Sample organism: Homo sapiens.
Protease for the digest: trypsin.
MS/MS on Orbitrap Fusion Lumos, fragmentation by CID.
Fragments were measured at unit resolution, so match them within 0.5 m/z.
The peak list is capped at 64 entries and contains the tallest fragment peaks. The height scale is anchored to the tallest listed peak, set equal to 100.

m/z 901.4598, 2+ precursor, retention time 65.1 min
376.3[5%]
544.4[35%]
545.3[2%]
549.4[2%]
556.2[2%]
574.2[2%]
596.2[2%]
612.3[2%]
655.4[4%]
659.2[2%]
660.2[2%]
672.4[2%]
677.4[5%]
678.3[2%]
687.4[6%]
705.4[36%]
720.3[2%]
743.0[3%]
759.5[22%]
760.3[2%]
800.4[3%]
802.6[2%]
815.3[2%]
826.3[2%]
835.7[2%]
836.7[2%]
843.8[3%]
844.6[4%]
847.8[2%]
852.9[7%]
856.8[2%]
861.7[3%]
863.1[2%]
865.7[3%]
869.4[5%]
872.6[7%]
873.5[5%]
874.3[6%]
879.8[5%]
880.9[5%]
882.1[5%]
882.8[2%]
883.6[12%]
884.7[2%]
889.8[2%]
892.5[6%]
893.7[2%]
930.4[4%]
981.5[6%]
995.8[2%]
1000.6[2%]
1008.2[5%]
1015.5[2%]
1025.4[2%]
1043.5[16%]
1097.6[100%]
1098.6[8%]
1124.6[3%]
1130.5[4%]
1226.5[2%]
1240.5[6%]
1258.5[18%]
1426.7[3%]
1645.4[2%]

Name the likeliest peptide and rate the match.
MADC[Carbamidomethyl]GGLPQISQPAK[TMT6plex]
Assignment confidence: 99%

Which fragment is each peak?
- y1+, 376.3
- y3+, 544.4
- y4+, 672.4
- y5+, 759.5
- y6+, 872.6
- y8+, 1097.6
- y8++, 549.4
- y12++, 743.0
- y13++, 800.4
- b7+, 705.4
- b9+, 930.4
- b10+, 1043.5
- b11+, 1130.5
- b12+, 1258.5
- b14+, 1426.7
- y4-NH3+, 655.4
- b6-H2O+, 574.2
- b7-H2O+, 687.4
- b10-H2O+, 1025.4
- b12-H2O+, 1240.5
- a7+, 677.4
- p-H2O++, 892.5
- y3+ M+1, 545.3
- y5+ M+1, 760.3
- y8+ M+1, 1098.6